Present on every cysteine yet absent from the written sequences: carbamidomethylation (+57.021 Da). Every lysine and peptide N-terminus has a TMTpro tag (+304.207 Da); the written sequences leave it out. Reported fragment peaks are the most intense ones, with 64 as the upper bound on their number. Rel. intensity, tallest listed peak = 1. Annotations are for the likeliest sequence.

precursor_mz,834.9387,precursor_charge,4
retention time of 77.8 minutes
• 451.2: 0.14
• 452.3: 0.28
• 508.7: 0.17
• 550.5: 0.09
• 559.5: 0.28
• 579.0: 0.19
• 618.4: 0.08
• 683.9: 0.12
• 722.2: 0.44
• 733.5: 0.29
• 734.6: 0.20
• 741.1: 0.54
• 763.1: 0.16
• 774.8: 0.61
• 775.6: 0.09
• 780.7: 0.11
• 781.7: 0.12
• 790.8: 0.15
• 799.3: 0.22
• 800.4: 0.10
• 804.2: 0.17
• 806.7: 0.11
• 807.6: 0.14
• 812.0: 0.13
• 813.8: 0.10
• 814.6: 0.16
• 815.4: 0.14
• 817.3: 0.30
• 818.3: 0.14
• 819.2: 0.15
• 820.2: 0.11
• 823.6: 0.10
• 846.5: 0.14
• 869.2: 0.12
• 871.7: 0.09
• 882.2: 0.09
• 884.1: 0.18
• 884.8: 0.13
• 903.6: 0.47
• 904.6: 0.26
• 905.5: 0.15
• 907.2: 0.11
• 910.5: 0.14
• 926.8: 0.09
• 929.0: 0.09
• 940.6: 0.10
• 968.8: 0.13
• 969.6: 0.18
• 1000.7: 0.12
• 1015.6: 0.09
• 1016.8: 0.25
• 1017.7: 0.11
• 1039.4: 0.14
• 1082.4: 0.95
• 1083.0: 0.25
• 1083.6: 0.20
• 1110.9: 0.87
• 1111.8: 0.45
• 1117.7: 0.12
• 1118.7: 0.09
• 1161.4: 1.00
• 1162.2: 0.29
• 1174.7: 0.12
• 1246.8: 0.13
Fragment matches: b3 = 618.4, b4 = 733.5, y20+++ = 741.1, y13++ = 763.1, y21+++ = 774.8, b5 = 846.5, y15++ = 884.1, b6 = 903.6, b6 iso1 = 904.6, b15++ or y25+++ = 907.2, y16++ = 940.6, b7 = 1016.8, b7 iso1 = 1017.7, y19++ = 1082.4, y20++ = 1110.9, b8 = 1117.7, b8 iso1 = 1118.7, y21++ = 1161.4, b9 = 1174.7
Peptide matches:
- EALDLGITGPEGIEISRPEELEAEATHR	0.99
Mods: only the fixed ones | Elemental formula: C137[13C]7H235N37[15N]2O51 | Calculated monoisotopic mass: 3335.7170 Da | Share of listed intensity explained: 47% | Cleavages seen: 10 of 27 | Protein match: Dihydropyrimidinase-related protein 5 (DPYSL5, Q9BPU6) | Residues: 204-231 | Species: Homo sapiens | Precursor neutral mass: 3335.726 Da | Order not shown by the fragments: E1-L3, P10-G12, E14-I15, S16-R28

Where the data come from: Sample: Homo sapiens. Conditions of this sample: material: retina (macular punch inferior to fovea); mixed in multiplex: post-mortem interval 12 h and 18 h, 7 donors; fraction: high pH fraction 28% acetonitrile. Enzyme: trypsin. Tandem mass spectra were obtained on Orbitrap Eclipse by means of CID fragmentation. Low-resolution MS/MS; allow 0.5 m/z on fragment masses.